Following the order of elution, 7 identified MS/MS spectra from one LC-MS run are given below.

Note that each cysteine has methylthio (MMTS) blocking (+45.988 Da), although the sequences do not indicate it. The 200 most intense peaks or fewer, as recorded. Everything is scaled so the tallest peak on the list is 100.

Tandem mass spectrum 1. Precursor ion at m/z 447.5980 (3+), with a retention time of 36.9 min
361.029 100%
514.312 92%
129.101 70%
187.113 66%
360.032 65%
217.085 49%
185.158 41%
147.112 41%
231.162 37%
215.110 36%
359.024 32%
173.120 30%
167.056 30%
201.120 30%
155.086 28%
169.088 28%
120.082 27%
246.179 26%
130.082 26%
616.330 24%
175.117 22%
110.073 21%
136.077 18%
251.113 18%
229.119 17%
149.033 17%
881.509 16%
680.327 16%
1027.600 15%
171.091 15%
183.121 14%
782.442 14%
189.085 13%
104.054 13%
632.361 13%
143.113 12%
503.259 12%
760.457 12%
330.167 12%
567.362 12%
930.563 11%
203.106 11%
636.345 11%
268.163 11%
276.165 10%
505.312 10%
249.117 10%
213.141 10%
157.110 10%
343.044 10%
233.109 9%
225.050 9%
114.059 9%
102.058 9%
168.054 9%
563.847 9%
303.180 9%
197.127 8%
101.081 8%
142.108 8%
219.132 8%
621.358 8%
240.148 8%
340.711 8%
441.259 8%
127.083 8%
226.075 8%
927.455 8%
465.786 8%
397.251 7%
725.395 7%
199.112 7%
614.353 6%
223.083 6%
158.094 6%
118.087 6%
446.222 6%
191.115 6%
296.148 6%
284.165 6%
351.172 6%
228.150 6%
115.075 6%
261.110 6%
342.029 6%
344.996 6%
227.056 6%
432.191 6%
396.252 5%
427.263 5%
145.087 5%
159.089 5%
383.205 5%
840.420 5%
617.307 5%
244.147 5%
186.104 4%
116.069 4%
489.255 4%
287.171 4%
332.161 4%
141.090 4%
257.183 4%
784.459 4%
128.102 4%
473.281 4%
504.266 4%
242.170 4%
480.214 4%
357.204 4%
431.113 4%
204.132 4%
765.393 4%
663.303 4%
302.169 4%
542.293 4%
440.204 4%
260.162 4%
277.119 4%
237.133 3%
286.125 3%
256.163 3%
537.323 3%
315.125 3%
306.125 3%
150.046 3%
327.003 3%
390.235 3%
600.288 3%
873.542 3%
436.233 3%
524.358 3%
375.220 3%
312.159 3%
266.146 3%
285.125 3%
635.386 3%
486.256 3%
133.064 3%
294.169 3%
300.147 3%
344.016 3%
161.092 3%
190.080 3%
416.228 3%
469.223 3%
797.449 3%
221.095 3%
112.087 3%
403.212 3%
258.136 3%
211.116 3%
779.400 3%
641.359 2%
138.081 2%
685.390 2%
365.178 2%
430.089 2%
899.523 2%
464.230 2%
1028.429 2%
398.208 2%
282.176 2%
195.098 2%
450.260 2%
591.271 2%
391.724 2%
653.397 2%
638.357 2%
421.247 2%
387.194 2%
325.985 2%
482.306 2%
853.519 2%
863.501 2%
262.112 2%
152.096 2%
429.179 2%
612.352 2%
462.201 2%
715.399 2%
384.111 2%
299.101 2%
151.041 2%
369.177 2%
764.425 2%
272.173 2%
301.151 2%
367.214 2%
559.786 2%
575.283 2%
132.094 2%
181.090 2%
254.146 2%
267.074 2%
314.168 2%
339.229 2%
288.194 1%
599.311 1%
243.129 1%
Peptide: VDVPGIKKEEVK
Confidence: confident, 99%
Next best: none close
Cleavages seen: 10 of 11
Explained peaks: 129.101 y1-H2O, 147.112 y1, 246.179 y2, 314.168 b3, 375.220 y3, 465.786 y8 2+, 486.256 y4-H2O, 505.312 y9-H2O 2+, 514.312 y9 2+, 563.847 y10 2+, 612.352 y11-H2O 2+, 614.353 y5-H2O, 621.358 y11 2+, 632.361 y5, 760.457 y6, 873.542 y7, 930.563 y8, 1027.600 y9

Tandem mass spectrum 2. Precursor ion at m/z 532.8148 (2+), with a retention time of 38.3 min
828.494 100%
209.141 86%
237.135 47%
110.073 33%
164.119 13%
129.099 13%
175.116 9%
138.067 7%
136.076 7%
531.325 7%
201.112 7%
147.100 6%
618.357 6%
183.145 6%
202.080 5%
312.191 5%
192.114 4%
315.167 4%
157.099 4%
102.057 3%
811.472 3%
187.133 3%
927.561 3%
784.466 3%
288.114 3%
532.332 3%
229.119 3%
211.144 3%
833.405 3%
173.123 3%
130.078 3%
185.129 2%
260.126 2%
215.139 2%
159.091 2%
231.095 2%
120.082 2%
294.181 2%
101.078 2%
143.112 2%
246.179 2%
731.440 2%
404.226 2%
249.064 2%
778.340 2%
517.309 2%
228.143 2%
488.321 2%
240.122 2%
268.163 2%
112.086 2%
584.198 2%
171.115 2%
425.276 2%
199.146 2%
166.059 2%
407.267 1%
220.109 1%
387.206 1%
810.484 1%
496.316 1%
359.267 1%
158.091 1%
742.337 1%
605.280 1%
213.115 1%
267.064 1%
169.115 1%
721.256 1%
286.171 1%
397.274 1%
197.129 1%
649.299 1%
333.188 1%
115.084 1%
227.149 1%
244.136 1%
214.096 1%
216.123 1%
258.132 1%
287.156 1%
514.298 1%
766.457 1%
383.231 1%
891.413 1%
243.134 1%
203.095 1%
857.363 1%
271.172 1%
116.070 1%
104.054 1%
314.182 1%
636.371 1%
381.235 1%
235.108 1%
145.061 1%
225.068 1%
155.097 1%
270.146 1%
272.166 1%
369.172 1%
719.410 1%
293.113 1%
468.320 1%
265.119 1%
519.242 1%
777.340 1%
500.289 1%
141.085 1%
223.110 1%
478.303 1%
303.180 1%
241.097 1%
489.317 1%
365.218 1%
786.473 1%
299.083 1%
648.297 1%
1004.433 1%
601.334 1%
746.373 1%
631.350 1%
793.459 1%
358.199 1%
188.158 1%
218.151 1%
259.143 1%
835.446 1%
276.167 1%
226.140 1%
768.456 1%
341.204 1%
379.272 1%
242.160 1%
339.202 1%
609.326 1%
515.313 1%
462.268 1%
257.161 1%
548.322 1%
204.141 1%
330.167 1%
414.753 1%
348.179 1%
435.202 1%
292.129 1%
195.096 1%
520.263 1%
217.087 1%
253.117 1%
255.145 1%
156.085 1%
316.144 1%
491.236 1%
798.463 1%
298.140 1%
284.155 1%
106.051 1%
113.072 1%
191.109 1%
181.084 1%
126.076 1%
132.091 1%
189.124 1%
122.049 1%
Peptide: HVPITIAGTR
Confidence: confident, 99%
Next best: none close
Cleavages seen: 9 of 9
Explained peaks: 110.073 H immonium, 112.086 R-NH3 immonium, 158.091 y1-NH3, 175.116 y1, 185.129 int. IA, 197.129 int. VP, 209.141 a2, 211.144 int. PI, 215.139 int. IT, 237.135 b2, 259.143 y2-NH3, 276.167 y2, 294.181 int. PIT-H2O, 312.191 int. PIT, 333.188 y3, 404.226 y4, 414.753 y8 2+, 425.276 int. PITI, 496.316 int. PITIA, 517.309 y5, 548.322 b5, 601.334 y6-NH3, 618.357 y6, 731.440 y7, 810.484 y8-H2O, 811.472 y8-NH3, 828.494 y8, 927.561 y9

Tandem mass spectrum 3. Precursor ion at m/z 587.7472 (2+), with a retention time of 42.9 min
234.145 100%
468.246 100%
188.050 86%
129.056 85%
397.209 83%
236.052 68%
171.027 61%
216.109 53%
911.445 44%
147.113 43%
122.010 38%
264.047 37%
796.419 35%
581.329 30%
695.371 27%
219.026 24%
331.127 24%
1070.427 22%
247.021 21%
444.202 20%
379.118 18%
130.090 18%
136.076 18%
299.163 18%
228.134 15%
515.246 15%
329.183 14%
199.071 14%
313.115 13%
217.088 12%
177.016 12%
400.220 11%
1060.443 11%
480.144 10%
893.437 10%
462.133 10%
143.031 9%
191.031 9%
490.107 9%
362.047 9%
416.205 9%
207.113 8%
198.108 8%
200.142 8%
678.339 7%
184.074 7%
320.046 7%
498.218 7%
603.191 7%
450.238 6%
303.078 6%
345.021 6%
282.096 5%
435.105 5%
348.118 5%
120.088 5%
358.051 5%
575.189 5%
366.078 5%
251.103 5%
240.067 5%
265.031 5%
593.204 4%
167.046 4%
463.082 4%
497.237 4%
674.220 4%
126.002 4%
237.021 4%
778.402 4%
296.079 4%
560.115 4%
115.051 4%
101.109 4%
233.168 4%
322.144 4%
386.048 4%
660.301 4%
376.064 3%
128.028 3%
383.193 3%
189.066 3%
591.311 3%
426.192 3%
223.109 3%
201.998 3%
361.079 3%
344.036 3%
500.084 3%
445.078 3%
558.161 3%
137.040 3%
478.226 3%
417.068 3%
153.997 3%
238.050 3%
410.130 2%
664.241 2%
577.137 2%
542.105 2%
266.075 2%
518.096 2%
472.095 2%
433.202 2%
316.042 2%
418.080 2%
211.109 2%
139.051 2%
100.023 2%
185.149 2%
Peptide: NCDTNIAYSK
Confidence: confident, 99%
Next best: none close
Cleavages seen: 9 of 9
Explained peaks: 101.109 K immonium, 136.076 Y immonium, 147.113 y1, 223.109 int. YS-CO, 228.134 int. NI, 234.145 y2, 236.052 a2, 247.021 b2-NH3, 251.103 int. YS, 264.047 b2, 265.031 int. CD, 313.115 int. DTN-H2O, 329.183 int. TNI, 331.127 int. DTN, 362.047 b3-NH3, 366.078 int. CDT, 397.209 y3, 400.220 int. TNIA, 450.238 y4-H2O, 468.246 y4, 577.137 b5-NH3, 581.329 y5, 678.339 y6-NH3, 695.371 y6, 778.402 y7-H2O, 796.419 y7, 893.437 y8-H2O, 911.445 y8, 1060.443 y9

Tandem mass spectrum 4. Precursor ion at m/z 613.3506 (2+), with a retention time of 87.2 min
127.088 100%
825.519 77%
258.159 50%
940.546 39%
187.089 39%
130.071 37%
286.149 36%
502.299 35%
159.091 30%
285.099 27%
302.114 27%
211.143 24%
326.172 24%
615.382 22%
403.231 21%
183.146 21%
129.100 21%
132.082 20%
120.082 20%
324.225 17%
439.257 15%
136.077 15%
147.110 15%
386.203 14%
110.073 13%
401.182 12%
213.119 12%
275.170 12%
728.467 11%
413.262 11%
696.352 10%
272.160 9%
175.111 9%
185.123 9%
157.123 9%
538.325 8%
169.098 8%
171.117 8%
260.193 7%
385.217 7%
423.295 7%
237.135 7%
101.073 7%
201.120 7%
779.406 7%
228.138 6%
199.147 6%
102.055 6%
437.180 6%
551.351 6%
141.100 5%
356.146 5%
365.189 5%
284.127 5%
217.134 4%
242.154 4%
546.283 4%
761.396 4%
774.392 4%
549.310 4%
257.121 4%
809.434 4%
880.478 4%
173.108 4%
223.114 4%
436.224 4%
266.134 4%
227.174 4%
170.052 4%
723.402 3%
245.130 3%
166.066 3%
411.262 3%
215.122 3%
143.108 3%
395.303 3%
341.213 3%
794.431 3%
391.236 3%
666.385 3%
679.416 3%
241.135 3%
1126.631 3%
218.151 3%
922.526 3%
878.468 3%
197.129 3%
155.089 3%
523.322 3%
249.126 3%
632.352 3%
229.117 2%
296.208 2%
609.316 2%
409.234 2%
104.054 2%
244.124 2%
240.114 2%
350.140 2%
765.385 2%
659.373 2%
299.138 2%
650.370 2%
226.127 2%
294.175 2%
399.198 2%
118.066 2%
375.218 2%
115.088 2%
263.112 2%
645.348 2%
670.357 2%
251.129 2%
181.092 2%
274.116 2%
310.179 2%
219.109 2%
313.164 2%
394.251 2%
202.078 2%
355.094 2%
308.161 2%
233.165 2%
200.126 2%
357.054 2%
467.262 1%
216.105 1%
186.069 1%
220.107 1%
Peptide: VWDPLIVQGAK
Confidence: confident, 99%
Next best: none close
Cleavages seen: 10 of 10
Explained peaks: 147.110 y1, 159.091 W immonium, 201.120 y2-NH3, 218.151 y2, 258.159 a2, 275.170 y3, 326.172 int. DPL, 385.217 y4-H2O, 386.203 y4-NH3, 401.182 b3, 403.231 y4, 413.262 y8 2+, 423.295 int. PLIV, 439.257 int. DPLI, 502.299 y5, 615.382 y6, 728.467 y7, 825.519 y8, 922.526 y9-H2O, 940.546 y9, 1126.631 y10

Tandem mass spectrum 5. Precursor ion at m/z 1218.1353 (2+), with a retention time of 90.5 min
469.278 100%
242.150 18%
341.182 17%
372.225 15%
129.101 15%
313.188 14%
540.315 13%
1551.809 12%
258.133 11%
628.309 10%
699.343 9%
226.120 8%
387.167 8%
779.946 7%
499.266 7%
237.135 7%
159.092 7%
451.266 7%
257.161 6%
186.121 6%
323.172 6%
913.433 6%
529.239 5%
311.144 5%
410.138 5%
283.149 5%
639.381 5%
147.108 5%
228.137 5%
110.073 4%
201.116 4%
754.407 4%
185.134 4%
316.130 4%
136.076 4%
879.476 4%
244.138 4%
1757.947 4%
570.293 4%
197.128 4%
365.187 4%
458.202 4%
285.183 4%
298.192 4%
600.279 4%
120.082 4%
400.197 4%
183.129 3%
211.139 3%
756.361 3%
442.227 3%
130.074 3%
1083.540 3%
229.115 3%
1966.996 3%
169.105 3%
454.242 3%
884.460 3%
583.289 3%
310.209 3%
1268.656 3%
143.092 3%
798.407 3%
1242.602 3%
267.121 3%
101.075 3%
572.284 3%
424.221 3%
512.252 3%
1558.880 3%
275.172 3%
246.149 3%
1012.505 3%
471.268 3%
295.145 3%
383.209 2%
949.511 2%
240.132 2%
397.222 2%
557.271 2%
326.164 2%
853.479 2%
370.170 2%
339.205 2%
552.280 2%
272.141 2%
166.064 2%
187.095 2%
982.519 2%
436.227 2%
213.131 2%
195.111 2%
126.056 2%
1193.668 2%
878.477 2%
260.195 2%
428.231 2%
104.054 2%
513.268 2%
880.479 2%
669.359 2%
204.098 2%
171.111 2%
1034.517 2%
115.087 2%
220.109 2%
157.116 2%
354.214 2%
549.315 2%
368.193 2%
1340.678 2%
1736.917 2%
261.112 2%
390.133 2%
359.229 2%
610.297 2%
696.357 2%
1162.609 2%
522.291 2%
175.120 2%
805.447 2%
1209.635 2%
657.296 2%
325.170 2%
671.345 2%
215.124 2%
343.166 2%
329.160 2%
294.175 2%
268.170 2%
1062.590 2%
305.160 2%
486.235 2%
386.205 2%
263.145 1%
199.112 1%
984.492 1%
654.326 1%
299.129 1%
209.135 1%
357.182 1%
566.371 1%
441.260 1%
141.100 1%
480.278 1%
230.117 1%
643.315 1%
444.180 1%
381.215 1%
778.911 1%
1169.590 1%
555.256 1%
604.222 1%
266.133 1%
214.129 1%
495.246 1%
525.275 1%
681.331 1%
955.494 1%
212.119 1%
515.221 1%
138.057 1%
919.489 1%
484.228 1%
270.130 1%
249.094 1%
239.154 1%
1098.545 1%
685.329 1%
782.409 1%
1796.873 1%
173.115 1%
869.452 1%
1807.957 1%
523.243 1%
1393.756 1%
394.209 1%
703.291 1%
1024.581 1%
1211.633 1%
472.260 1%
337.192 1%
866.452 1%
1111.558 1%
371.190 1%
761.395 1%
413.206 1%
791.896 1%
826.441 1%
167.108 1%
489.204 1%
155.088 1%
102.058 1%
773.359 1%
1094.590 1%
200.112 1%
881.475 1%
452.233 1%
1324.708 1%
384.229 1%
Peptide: AAVAWEAGKPLVMEEVDVAPPQK
Confidence: confident, 99%
Next best: none close
Cleavages seen: 18 of 22
Explained peaks: 104.054 M immonium, 115.087 a2, 129.101 y1-H2O, 159.092 W immonium, 171.111 int. AV, 195.111 int. PP, 226.120 int. PQ, 242.150 b3, 257.161 y2-H2O, 275.172 y2, 313.188 b4, 316.130 int. WE, 323.172 int. PPQ, 354.214 y3-H2O, 372.225 y3, 386.205 int. EAGK, 387.167 int. AWE, 390.133 int. MEE, 394.209 int. APPQ, 428.231 int. AVAW, 451.266 y4-H2O, 458.202 int. AWEA, 469.278 y4, 471.268 a5, 486.235 int. VAWE, 489.204 int. VMEE, 499.266 b5, 540.315 y5, 570.293 int. PLVME, 610.297 b6-H2O, 628.309 b6, 639.381 y6, 671.345 y12 2+, 681.331 b7-H2O, 699.343 b7, 754.407 y7, 756.361 b8, 791.896 b15 2+, 853.479 y8, 866.452 b9-H2O, 884.460 b9, 982.519 y9, 1094.590 b11, 1111.558 y10, 1193.668 b12, 1209.635 precursor-NH3 2+, 1242.602 y11, 1324.708 b13, 1551.809 y14, 1736.917 y16, 1796.873 b17, 1807.957 y17, 1966.996 b19

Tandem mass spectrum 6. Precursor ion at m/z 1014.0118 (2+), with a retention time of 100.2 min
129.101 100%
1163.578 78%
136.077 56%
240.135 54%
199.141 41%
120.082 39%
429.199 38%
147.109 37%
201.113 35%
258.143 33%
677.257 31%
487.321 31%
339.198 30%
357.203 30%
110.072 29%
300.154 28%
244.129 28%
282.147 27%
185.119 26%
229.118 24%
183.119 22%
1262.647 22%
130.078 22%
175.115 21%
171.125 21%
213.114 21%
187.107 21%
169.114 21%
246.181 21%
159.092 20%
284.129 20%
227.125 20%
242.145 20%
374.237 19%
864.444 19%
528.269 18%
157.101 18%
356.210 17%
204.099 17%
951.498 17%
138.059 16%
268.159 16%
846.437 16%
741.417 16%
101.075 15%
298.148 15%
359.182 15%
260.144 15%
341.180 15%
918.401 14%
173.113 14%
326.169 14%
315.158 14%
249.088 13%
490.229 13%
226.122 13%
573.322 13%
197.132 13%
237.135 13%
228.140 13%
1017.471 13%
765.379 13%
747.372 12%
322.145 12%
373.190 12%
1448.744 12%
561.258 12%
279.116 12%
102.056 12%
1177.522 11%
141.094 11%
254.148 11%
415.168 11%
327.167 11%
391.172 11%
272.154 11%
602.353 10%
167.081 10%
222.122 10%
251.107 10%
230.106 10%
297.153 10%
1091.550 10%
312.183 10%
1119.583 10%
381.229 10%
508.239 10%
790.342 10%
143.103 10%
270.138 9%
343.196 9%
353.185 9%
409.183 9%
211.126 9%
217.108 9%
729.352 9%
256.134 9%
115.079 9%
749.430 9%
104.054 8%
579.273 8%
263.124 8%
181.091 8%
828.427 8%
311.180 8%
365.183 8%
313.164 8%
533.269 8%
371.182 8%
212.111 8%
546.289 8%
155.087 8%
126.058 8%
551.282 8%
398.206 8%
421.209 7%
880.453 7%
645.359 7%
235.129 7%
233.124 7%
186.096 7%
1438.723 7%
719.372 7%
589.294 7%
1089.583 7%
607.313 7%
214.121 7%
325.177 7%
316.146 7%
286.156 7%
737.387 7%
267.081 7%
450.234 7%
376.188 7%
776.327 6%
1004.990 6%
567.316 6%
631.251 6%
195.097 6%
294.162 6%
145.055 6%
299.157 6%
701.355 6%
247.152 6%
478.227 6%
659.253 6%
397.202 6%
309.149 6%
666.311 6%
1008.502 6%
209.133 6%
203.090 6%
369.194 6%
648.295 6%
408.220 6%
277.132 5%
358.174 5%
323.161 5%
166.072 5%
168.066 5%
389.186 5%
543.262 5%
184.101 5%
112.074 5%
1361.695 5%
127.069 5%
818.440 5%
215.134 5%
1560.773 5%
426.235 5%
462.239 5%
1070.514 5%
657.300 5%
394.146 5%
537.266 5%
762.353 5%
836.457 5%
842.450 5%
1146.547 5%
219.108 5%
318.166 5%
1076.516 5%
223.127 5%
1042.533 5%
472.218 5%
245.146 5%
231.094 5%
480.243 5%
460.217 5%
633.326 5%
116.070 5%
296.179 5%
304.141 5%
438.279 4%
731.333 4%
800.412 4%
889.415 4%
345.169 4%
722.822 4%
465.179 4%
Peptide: EKTGYSVVPDAMFDIQVK
Confidence: confident, 99%
Next best: none close
Cleavages seen: 12 of 17
Explained peaks: 102.056 a1, 104.054 M immonium, 120.082 F immonium, 129.101 y1-H2O, 136.077 Y immonium, 240.135 b2-H2O, 246.181 y2, 258.143 b2, 341.180 b3-H2O, 374.237 y3, 376.188 int. FDI, 394.146 int. MFD, 398.206 b4-H2O, 415.168 int. PDAM, 450.234 int. KTGY, 465.179 int. DAMF, 487.321 y4, 551.282 a5, 561.258 b5-H2O, 579.273 b5, 602.353 y5, 648.295 b6-H2O, 666.311 b6, 677.257 int. PDAMFD, 737.387 a7, 747.372 b7-H2O, 749.430 y6, 765.379 b7, 836.457 a8, 846.437 b8-H2O, 864.444 b8, 880.453 y7, 951.498 y8, 1076.516 b10, 1146.547 y10-NH3, 1163.578 y10, 1262.647 y11, 1361.695 y12, 1448.744 y13

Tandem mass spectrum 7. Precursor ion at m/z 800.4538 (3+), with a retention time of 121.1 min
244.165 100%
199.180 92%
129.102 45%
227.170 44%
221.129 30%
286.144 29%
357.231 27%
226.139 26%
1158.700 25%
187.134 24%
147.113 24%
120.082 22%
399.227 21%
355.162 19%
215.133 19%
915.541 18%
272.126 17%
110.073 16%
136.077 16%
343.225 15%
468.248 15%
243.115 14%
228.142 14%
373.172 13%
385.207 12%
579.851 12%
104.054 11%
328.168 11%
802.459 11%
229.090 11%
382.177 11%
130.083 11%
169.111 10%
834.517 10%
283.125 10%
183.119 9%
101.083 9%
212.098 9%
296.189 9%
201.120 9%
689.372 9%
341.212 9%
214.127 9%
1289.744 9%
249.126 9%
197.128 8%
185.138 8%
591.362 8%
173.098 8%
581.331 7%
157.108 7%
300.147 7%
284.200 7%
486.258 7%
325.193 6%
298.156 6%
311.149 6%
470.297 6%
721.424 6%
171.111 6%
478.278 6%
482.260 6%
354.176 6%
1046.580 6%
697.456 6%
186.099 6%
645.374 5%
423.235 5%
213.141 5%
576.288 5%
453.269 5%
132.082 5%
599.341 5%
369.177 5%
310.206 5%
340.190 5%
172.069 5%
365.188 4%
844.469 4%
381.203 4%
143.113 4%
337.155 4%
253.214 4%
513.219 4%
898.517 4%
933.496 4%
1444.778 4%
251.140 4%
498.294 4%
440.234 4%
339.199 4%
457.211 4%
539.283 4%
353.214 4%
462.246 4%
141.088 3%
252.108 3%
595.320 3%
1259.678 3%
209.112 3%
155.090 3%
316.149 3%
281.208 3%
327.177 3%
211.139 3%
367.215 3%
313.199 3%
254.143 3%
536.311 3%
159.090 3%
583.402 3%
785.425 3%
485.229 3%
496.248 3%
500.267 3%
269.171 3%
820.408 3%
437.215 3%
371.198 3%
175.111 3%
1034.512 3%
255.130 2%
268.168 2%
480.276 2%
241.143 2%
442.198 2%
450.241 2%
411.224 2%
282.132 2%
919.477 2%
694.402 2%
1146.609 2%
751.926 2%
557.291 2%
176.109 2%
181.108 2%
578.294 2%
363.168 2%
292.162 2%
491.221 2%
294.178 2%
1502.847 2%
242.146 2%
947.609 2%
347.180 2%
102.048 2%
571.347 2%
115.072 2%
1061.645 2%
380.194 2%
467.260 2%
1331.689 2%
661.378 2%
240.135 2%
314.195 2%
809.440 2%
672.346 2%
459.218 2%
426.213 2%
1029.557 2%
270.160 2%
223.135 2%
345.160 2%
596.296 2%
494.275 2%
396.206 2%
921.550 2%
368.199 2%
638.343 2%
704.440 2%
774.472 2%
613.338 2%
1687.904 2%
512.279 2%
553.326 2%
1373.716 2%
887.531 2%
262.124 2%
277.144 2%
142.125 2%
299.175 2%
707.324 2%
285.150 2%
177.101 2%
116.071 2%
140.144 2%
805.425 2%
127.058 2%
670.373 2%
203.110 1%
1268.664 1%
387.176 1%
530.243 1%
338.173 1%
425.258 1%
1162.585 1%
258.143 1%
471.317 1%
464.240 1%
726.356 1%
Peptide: LLGDVTIANGGVMPNIHNLLLPK
Confidence: confident, 99%
Next best: none close
Cleavages seen: 14 of 22
Explained peaks: 104.054 M immonium, 110.073 H immonium, 129.102 y1-H2O, 147.113 y1, 199.180 a2, 244.165 y2, 272.126 int. GDV, 284.200 b3, 316.149 int. DVT, 328.168 int. VMP, 345.160 int. GGVM, 373.172 int. GDVT, 385.207 int. LGDV, 399.227 b4, 462.246 int. PNIH, 470.297 a5, 478.278 int. IHNL, 480.276 b5-H2O, 498.294 b5, 571.347 y10-NH3 2+, 576.288 int. PNIHN, 579.851 y10 2+, 581.331 b6-H2O, 599.341 b6, 645.374 y11 2+, 689.372 int. PNIHNL, 694.402 b7-H2O, 697.456 y6, 751.926 y14 2+, 834.517 y7, 844.469 y16 2+, 947.609 y8, 1061.645 y9, 1158.700 y10, 1289.744 y11, 1502.847 y14, 1687.904 y16

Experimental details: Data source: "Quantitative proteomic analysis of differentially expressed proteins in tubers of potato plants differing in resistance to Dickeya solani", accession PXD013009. The sample was prepared from Solanum tuberosum. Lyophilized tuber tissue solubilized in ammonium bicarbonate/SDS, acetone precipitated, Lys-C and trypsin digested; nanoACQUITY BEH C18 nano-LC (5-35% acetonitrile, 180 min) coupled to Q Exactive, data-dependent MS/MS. The sample: material: tuber tissue. The protein sample was treated with trypsin for digestion. Measurements were performed with Q Exactive as the instrument.